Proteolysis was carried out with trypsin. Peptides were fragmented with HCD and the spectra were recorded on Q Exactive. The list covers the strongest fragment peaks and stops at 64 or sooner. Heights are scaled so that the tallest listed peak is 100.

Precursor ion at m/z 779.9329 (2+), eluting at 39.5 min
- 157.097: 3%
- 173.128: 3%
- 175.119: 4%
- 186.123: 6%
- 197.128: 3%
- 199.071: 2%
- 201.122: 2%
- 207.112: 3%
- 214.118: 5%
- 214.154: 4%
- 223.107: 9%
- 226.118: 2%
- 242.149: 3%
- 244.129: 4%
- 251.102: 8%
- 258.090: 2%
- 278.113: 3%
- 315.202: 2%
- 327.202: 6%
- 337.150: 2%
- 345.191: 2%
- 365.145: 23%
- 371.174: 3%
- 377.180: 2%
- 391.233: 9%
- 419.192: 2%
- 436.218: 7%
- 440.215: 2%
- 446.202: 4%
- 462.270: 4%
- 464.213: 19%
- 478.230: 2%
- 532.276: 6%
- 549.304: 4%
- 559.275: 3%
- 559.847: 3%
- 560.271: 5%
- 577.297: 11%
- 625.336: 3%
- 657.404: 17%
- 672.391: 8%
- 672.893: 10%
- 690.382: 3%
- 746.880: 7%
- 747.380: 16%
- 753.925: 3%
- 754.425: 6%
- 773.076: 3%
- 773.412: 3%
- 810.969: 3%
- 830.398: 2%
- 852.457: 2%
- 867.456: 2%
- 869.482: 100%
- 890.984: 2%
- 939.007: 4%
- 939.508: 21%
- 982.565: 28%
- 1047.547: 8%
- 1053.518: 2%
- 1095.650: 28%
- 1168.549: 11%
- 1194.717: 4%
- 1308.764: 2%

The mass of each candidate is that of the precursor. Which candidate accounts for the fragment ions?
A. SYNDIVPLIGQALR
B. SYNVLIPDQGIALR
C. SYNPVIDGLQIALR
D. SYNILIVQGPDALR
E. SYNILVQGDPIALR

B, which is SYNVLIPDQGIALR. Matched b and y ions by option: 6 for A, 12 for B, 5 for C, 6 for D and 8 for E.

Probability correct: 99%
What each peak is:
* 175.119 = y1 +R
* 657.404 = y6
* 869.482 = y8 +PD
* 982.565 = y9 +I
* 1095.650 = y10 +L
* 1194.717 = y11 +V
* 1308.764 = y12 +N
* 251.102 = b2 +SY
* 365.145 = b3 +N
* 464.213 = b4 +V
* 577.297 = b5 +L
* 690.382 = b6 +I
* 754.425 = y7-H2O
* 852.457 = y8-NH3
* 446.202 = b4-H2O
* 560.271 = b5-NH3
* 223.107 = a2
* 337.150 = a3
* 436.218 = a4
* 549.304 = a5
* 186.123 = int. NV-CO
* 214.118 = int. NV
* 242.149 = int. GIA
* 278.113 = int. YN
* 327.202 = int. NVL
* 377.180 = int. YNV